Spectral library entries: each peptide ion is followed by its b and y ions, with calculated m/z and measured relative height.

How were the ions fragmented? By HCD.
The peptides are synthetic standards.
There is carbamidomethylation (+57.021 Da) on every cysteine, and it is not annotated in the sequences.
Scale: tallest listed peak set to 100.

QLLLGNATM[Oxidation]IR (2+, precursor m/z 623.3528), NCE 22
242.150	31	b2
288.203	4	y2
355.234	49	b3
435.238	4	y3
446.239	19	y8^2
468.318	11	b4
502.781	11	y9^2
536.286	12	y4
607.323	20	y5
721.366	26	y6
778.388	100	y7
891.472	54	y8
1004.556	44	y9

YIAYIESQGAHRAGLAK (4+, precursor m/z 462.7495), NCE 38
147.113	72	y1
218.150	53	y2
277.155	100	b2
348.192	87	b3
376.730	13	y7^2
388.255	11	y4
412.248	6	y8^2
440.759	38	y9^2
459.293	20	y5
511.255	17	b4
548.305	50	y11^2
612.826	44	y12^2
615.394	32	y6
669.368	22	y13^2
752.453	63	y7
823.490	15	y8
880.511	88	y9
1095.602	18	y11
1224.644	11	y12

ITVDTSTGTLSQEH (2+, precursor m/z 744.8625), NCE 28
156.077	34	y1
215.139	100	b2
285.119	16	y2
314.207	3	b3
413.178	14	y3
429.234	33	b4
436.709	1	y8^2
480.225	1	y9^2
500.210	66	y4
530.282	16	b5
530.749	5	y10^2
588.262	3	y11^2
613.294	31	y5
617.314	4	b6
637.797	14	y12^2
688.320	7	y13^2
714.342	23	y6
718.362	4	b7
771.363	75	y7
775.383	3	b8
872.411	58	y8
876.431	2	b9
959.443	72	y9
989.515	1	b10
1060.491	49	y10
1076.547	1	b11
1175.517	84	y11
1274.586	48	y12
1333.648	1	b13
1375.634	13	y13

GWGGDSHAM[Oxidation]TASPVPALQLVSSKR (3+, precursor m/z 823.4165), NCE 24
175.119	4	y1
244.108	7	b2
390.246	3	y3
465.790	4	y8^2
477.278	9	y4
544.217	2	b11^2
549.835	100	y10^2
576.346	14	y5
587.733	8	b12^2
636.259	15	b13^2
647.896	13	y12^2
685.793	16	b14^2
689.430	10	y6
691.412	6	y13^2
697.269	2	b7
734.320	2	b15^2
768.306	3	b8
769.838	5	b16^2
777.454	2	y15^2
817.489	10	y7
826.380	4	b17^2
850.972	4	y16^2
886.490	3	y17^2
890.410	3	b18^2
915.341	2	b9
930.573	6	y8
946.952	4	b19^2
955.020	2	y18^2
1001.610	5	y9
1084.560	2	y21^2
1087.426	6	b11
1098.663	66	y10
1113.071	6	y22^2
1174.458	18	b12
1197.731	2	y11
1294.784	5	y12
1370.579	30	b14
1381.816	2	y13

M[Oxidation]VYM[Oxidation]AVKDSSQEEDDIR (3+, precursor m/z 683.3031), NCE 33
175.119	18	y1
247.111	27	b2
288.203	100	y2
403.230	14	y3
410.174	15	b3
518.257	13	y4
557.210	2	b4
628.247	2	b5
647.299	21	y5
661.297	14	y11^2
710.831	4	y12^2
727.315	2	b6
746.350	9	y13^2
776.342	32	y6
819.867	11	y14^2
901.399	19	y15^2
904.401	14	y7
950.933	2	y16^2
991.433	12	y8
1078.465	19	y9
1193.492	23	y10
1321.587	9	y11
1491.692	2	y13

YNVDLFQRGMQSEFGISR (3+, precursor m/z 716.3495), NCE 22
175.119	1	y1
290.166	1	y5^2
375.235	1	y3
432.257	7	y4
462.233	2	y8^2
579.325	13	y5
612.795	4	b10^2
676.824	5	b11^2
698.344	3	y12^2
708.367	8	y6
720.340	3	b12^2
771.878	2	y13^2
784.862	4	b13^2
795.400	10	y7
828.420	2	y14^2
858.396	1	b14^2
885.933	3	y15^2
923.458	6	y8
943.449	100	b16^2
992.489	2	y17^2
1224.583	1	b10

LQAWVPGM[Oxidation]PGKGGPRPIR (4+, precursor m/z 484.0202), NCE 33
175.119	14	y1
242.150	35	b2
313.187	11	b3
345.545	6	y10^3
385.256	6	y3
394.557	4	y11^3
413.564	4	y12^3
440.777	2	y8^2
445.915	78	y13^3
469.288	5	y9^2
478.938	12	y14^3
499.266	2	b4
517.815	74	y10^2
564.644	2	y16^3
591.332	6	y11^2
619.843	18	y12^2
668.369	100	y13^2
717.904	12	y14^2

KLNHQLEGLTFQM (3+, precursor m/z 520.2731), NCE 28
150.058	46	y1
278.117	7	y2
367.719	2	b6^2
425.185	1	y3
432.240	5	b7^2
460.751	9	b8^2
493.288	2	b4
517.293	33	b9^2
567.817	100	b10^2
621.347	2	b5
641.351	26	b11^2
705.380	20	b12^2
734.431	3	b6
863.473	4	b7
920.495	3	b8
1033.579	7	b9
1134.627	4	b10
1281.695	1	b11